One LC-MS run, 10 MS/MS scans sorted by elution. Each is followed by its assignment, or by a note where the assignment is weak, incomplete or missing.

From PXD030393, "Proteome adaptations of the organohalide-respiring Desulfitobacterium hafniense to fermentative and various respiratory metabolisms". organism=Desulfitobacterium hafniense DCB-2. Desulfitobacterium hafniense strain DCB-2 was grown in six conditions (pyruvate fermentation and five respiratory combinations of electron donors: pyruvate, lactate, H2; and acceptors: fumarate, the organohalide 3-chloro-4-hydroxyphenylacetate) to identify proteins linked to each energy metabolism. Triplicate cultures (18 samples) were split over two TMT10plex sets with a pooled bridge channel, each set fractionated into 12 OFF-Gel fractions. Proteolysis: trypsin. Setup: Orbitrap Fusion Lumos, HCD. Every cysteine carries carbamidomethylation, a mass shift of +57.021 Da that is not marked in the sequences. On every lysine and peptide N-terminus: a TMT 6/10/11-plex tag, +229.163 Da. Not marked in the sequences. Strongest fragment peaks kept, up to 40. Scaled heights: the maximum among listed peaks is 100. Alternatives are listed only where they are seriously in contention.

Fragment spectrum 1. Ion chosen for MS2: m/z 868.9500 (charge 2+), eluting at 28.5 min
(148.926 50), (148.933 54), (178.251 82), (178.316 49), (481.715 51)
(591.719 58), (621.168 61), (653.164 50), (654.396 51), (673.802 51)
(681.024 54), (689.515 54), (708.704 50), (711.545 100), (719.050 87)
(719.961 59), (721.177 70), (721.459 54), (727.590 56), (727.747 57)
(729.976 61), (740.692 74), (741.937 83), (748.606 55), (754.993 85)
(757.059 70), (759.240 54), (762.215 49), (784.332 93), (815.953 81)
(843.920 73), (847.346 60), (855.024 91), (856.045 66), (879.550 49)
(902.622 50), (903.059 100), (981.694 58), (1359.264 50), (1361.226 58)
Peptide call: unassigned

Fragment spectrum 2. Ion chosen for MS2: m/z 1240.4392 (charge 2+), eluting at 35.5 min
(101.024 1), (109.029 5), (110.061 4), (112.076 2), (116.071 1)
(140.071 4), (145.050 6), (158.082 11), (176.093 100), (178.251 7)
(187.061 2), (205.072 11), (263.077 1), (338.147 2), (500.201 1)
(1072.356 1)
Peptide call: none found

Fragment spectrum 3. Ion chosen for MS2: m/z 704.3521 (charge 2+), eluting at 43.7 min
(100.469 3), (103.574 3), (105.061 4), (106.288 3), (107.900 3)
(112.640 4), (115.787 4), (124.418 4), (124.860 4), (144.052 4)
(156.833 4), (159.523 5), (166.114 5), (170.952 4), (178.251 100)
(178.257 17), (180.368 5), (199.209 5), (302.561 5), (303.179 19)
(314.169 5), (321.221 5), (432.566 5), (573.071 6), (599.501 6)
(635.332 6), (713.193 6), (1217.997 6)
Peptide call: no confident match

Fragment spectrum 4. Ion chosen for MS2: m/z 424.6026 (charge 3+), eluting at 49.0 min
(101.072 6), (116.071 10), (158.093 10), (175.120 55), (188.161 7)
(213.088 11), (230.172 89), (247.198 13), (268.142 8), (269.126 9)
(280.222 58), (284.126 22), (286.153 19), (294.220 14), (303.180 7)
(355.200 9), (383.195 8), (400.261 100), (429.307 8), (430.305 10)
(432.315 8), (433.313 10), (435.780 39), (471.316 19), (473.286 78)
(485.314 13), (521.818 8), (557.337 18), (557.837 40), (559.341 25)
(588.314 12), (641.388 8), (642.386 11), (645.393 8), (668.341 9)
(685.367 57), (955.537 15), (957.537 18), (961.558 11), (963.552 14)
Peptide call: unidentified

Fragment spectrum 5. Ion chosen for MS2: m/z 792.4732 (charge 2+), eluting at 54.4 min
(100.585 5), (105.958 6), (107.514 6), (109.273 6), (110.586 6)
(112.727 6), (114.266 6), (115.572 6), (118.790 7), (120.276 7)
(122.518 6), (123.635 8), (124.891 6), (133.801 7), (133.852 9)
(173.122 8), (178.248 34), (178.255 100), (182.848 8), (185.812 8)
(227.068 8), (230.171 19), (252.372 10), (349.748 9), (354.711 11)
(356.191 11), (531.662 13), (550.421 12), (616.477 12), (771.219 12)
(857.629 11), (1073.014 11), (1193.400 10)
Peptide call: unknown

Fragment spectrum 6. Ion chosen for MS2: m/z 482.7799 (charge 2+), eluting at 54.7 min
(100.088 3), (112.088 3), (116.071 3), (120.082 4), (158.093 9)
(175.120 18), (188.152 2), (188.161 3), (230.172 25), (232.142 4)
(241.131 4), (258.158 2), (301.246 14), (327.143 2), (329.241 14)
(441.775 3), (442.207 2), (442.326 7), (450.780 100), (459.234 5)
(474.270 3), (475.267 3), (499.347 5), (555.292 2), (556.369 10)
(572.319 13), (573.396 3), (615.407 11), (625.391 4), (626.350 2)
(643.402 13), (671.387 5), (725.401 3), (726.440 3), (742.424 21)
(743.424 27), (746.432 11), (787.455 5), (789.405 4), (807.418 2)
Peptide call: VLGGSM[Oxidation]R (90%)
Modified residues: oxidation on M6
Molecular formula: C37[13C]4H74N11[15N]O12S
Monoisotopic mass: 963.5374 Da
Mass error: +8.1 ppm
Cleavages seen: 6 of 6
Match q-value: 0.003
Stretches of unproven order: none
Fragment matches: [(112.088, "immonium R-NH3"), (158.093, "y1-NH3"), (175.120, "y1"), (230.172, "tag ion"), (258.158, "y2-CH4SO"), (301.246, "a1"), (329.241, "b1"), (442.326, "b2"), (450.780, "precursor-CH4SO++"), (459.234, "y5-CH4SO"), (474.270, "precursor-NH3++"), (499.347, "b3"), (556.369, "b4"), (572.319, "y6-CH4SO"), (615.407, "a5"), (625.391, "b5-H2O"), (643.402, "b5"), (726.440, "b6-CH4SO")]

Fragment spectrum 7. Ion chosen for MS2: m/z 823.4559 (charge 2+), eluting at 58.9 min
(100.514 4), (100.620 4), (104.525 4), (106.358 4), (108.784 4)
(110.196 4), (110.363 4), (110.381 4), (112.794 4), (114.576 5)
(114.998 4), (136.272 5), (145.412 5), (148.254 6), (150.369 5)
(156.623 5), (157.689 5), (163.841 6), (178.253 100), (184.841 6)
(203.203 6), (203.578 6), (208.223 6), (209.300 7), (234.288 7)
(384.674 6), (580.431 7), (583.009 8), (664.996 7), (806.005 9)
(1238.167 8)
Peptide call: no confident match

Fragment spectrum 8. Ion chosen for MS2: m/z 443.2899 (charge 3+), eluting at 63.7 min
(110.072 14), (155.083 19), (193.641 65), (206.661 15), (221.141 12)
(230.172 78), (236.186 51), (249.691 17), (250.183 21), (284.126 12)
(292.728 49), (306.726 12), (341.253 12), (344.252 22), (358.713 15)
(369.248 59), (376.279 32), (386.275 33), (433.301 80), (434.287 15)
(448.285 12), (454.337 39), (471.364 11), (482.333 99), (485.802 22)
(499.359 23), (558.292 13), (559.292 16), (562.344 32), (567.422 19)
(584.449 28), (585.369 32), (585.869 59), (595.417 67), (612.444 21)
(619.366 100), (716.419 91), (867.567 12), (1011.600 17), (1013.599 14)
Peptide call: none found

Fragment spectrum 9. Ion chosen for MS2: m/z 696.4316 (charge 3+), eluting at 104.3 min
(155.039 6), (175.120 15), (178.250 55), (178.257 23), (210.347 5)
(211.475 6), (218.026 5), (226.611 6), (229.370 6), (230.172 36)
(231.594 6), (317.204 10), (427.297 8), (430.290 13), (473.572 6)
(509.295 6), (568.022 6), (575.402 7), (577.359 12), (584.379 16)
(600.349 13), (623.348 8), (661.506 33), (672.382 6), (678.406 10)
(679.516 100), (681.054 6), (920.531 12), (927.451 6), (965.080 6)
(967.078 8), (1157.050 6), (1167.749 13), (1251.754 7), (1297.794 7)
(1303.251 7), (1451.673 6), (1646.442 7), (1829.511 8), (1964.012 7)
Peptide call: SLFTLEPLKPQLSR (95%)
Modified residues: only the fixed ones
Molecular formula: C91[13C]8H165N21[15N]2O25
Monoisotopic mass: 2086.2556 Da
Mass error: +8.3 ppm
Cleavages seen: 7 of 13
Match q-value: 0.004
Stretches of unproven order: L5-E6, P7-K9, P10-S13
Fragment matches: [(175.120, "y1"), (230.172, "tag ion"), (317.204, "b1"), (430.290, "b2"), (577.359, "b3"), (584.379, "y8++"), (600.349, "y5"), (678.406, "b4"), (920.531, "b6"), (1167.749, "y8")]

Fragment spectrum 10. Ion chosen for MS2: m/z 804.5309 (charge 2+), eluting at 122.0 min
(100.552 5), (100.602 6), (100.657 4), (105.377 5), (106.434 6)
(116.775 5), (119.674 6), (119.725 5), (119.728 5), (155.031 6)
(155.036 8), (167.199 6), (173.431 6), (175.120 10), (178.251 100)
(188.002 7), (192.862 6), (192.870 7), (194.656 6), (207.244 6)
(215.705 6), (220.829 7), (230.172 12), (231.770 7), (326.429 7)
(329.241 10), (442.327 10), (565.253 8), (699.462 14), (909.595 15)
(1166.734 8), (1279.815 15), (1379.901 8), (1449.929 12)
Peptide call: VLSVAPLLGAAIVR (80%)
Fragment matches: [(175.120, "y1"), (230.172, "tag ion"), (329.241, "b1"), (442.327, "b2"), (699.462, "b5"), (909.595, "b7"), (1166.734, "y12"), (1279.815, "y13")]